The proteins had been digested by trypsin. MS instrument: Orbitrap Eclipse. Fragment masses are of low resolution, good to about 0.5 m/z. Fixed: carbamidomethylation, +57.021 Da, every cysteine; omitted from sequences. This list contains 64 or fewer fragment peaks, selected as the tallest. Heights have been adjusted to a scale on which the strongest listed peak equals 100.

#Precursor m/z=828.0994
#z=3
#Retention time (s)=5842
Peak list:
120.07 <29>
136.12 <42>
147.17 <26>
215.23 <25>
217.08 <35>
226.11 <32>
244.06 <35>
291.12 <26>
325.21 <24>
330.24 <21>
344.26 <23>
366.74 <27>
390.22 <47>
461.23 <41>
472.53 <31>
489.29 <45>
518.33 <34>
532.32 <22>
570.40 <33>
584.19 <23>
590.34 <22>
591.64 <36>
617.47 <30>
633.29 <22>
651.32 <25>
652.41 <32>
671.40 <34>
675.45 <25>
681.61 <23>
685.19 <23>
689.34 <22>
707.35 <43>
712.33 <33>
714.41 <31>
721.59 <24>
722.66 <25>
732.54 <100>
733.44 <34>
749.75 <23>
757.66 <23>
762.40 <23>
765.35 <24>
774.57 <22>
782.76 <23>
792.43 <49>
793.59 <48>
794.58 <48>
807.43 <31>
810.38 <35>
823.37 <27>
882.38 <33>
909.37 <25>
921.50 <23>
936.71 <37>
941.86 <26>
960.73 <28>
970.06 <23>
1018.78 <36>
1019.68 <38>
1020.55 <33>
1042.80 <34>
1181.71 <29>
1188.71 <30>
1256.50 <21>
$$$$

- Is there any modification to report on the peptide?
  None to report.

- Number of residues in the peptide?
  Number of residues: 21.

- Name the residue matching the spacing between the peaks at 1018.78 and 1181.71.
  The gap amounts to 162.93; the matching residue is tyrosine (Y) at residue mass 163.06.

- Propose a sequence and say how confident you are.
  DTVINHIPQYLDIEVPYEVPK
Reliability: very high, 98%

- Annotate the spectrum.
  136.12 -> imm(Y), 147.17 -> y1, 217.08 -> b2, 244.06 -> y2, 325.21 -> y3-H2O, 366.74 -> y6 2+, 472.53 -> y4, 591.64 -> b10 2+, 651.32 -> y11 2+, 732.54 -> y6, 733.44 -> y6 iso1, 762.40 -> b13 2+, 960.73 -> y8, 1018.78 -> b9, 1181.71 -> b10, 1188.71 -> y10

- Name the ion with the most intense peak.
  m/z 732.54 = y6; the last 6 residues (PYEVPK), charge 1+.

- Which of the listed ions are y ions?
  y1, y2, y4, y6, y8, y10 and y11.

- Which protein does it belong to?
  Alveolin domain containing intermediate filament IMC15 (ALV5, A0A125YIK3), residues 502 to 522.

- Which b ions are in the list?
  b2, b9, b10 and b13.